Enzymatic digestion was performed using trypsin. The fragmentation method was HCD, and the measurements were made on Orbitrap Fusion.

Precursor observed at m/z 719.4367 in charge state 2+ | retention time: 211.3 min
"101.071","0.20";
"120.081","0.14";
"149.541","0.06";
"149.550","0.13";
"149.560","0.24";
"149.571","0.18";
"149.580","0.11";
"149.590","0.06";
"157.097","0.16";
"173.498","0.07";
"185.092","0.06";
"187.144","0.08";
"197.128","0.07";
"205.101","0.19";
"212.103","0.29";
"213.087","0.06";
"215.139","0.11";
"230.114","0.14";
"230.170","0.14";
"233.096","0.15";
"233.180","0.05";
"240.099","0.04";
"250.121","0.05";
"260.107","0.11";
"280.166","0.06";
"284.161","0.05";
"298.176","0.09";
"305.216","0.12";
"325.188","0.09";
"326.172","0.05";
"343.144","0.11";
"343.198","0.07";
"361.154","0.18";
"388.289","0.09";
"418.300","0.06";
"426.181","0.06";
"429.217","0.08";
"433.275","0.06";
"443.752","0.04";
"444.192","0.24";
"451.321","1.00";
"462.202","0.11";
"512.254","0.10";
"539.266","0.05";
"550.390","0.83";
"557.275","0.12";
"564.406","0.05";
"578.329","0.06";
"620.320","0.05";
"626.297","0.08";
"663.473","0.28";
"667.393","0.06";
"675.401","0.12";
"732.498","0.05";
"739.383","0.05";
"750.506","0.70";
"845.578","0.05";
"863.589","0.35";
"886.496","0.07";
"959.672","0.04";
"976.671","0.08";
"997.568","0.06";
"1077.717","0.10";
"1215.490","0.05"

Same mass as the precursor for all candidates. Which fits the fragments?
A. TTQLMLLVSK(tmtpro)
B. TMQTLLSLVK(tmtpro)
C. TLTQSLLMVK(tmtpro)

Option B. b and y ion matches: 3 for A, 10 for B and 3 for C.

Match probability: 0.99
Ions assigned: immonium Q (101.07); internal TL-CO (187.14); internal TL-H2O (197.13); a2 (205.10); internal QT-H2O (212.10); internal TL (215.14); internal QT (230.11); b2 (233.10); internal MQ (260.11); whole tag (305.22); internal QTL-H2O (325.19); b3-H2O (343.14); internal QTL (343.20); b3 (361.15); b4-H2O (444.19); y1 (451.32); b4 (462.20); y2 (550.39); b5-H2O (557.28); y3 (663.47); y4-H2O (732.50); y4 (750.51); y5-H2O (845.58); y5 (863.59); y6 (976.67); y7 (1077.72)